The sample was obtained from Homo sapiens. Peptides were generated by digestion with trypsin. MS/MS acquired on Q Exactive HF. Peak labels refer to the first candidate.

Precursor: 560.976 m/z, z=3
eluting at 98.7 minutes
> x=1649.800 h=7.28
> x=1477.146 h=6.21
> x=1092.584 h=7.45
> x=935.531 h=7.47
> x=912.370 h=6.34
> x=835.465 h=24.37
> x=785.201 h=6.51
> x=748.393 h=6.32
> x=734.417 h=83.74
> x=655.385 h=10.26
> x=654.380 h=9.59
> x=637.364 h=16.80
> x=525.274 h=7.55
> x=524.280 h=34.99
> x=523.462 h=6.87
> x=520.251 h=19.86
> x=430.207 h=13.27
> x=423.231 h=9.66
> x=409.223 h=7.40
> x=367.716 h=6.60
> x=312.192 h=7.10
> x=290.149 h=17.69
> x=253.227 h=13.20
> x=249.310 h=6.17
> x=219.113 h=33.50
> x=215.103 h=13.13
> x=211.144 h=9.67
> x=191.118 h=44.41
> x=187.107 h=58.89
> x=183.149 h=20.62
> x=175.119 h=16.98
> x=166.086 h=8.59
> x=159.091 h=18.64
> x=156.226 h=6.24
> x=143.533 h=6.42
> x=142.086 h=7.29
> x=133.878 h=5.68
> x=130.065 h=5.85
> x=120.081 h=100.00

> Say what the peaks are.
120.081 is F immonium, 159.091 is W immonium, 175.119 is y1, 183.149 is int PL-CO, 191.118 is a2, 211.144 is int PL, 219.113 is b2, 290.149 is b3, 312.192 is int TPL, 367.716 is y6++, 423.231 is y3, 524.280 is y4, 637.364 is y5, 734.417 is y6, 835.465 is y7

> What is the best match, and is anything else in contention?
AFALWSAVTPLTFTR (99%)

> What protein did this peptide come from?
Matrix metalloproteinase-9 (MMP9, P14780), residues 144 to 158.

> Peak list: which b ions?
b2 and b3.

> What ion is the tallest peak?
The signal at m/z 120.081 is annotated F immonium: the immonium ion of phenylalanine.